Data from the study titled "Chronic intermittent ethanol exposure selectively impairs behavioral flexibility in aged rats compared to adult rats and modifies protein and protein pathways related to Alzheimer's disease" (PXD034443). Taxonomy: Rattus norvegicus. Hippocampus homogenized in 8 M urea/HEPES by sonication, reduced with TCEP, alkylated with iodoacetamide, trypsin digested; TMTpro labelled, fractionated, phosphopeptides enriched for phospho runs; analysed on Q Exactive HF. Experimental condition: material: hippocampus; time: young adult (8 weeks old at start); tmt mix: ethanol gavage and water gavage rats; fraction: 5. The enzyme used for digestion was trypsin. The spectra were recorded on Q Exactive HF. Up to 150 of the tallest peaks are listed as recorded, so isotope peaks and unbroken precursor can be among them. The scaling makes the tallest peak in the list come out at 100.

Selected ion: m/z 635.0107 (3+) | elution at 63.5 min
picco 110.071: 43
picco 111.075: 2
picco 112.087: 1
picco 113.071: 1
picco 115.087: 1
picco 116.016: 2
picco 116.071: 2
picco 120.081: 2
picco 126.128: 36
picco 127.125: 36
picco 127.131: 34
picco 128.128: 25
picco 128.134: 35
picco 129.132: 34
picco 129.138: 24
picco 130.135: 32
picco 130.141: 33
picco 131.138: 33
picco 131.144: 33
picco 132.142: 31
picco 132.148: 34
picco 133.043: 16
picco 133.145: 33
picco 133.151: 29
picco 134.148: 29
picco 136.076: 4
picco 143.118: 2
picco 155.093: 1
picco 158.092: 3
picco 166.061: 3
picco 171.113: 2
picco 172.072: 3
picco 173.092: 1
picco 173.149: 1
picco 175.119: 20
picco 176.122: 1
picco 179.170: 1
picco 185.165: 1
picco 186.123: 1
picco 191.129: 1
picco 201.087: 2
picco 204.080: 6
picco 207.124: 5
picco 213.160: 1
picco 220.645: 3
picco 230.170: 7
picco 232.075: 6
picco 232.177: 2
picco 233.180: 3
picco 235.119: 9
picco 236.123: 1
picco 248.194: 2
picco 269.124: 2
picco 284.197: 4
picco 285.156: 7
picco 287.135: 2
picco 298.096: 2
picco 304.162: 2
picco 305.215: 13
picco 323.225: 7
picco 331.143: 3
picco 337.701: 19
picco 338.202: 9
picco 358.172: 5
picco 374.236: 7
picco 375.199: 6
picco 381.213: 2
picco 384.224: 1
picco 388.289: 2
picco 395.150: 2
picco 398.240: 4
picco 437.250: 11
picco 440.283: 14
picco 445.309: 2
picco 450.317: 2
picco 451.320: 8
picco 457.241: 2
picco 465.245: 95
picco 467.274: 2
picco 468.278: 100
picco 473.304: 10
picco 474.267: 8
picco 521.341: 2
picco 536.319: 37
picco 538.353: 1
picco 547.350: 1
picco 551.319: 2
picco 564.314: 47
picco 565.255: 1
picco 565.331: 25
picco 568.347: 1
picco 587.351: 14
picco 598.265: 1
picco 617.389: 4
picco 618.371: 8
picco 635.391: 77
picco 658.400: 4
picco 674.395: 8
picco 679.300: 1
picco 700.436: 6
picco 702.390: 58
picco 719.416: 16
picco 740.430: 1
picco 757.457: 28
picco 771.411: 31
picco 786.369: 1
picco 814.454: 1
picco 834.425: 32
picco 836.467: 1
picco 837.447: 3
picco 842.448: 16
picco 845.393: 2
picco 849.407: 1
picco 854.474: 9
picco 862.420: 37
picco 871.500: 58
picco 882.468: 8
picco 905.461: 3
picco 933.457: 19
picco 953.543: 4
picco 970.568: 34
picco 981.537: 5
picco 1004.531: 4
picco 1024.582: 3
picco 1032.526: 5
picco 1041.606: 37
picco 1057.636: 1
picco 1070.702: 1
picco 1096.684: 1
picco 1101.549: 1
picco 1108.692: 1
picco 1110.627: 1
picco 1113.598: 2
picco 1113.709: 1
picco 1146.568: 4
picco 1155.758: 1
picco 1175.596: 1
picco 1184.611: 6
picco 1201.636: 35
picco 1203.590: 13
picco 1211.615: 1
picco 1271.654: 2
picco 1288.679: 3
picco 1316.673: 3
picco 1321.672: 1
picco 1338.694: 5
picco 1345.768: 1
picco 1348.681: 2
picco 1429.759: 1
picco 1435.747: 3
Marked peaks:
- y1, 175.119
- y2, 304.162
- y3, 375.199
- y4, 474.267
- y5, 587.351
- y6, 700.436
- y7, 757.457
- y8, 871.500
- y9, 970.568
- y10, 1041.606
- y11, 1201.636
- y12, 1338.694
- y13, 1435.747
- b1, 468.278
- b2, 565.331
- b3, 702.390
- b4, 862.420
- b5, 933.457
- b6, 1032.526
- b7, 1146.568
- b8, 1203.590
- b9, 1316.673
- b10, 1429.759
- y1-NH3, 158.092
- y2-NH3, 287.135
- y3-NH3, 358.172
- y4-NH3, 457.241
- y7-NH3, 740.430
- y8-NH3, 854.474
- y9-NH3, 953.543
- y10-NH3, 1024.582
- y11-NH3, 1184.611
- y12-NH3, 1321.672
- a1, 440.283
- a3, 674.395
- a4, 834.425
- a5, 905.461
- a6, 1004.531
- a8, 1175.596
- a9, 1288.679
- int(AV-CO), 143.118
- int(AV), 171.113
- int(NG), 172.072
- int(AE-CO), 173.092
- int(LV-CO), 185.165
- int(AE), 201.087
- int(C(cam)A-CO), 204.080
- int(PH-CO), 207.124
- int(LV), 213.160
- int(C(cam)A), 232.075
- int(PH), 235.119
- int(GLL), 284.197
- int(AVN), 285.156
- int(HC(cam)), 298.096
- int(C(cam)AV), 331.143
- int(VNGL), 384.224
- int(PHC(cam)), 395.150
- int(NGLL), 398.240
- int(PHC(cam)AV), 565.255
- int(PHC(cam)AVN), 679.300
- immonium H, 110.071
- immonium R-NH3, 112.087
- immonium C(cam), 133.043
- immonium Y, 136.076
- tag ion, 305.215
- reporter ion, 126.128
- reporter ion, 127.125
- reporter ion, 127.131
- reporter ion, 128.128
- reporter ion, 128.134
- reporter ion, 129.132
- reporter ion, 129.138
- reporter ion, 130.135
- reporter ion, 130.141
- reporter ion, 131.138
- reporter ion, 131.144
- reporter ion, 132.142
- reporter ion, 132.148
- reporter ion, 133.145
- reporter ion, 133.151
- reporter ion, 134.148
- immonium H isotope, 111.075
- y1 isotope, 176.122
- int(PH) isotope, 236.123
Possible peptides:
* (tmtpro)-YPHC(cam)AVNGLLVAER (0.99)
PTMs: a TMTpro tag on the N-terminus and carbamidomethylation on C4
Theoretical neutral mass: 1902.0106 Da
Precursor error: -0.2 ppm
Bonds covered: 13 of 13
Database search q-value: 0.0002
Protein: ER membrane protein complex subunit 8 (Emc8, Q5FVL2)
Species: Rattus norvegicus
Neutral mass: 1902.010 Da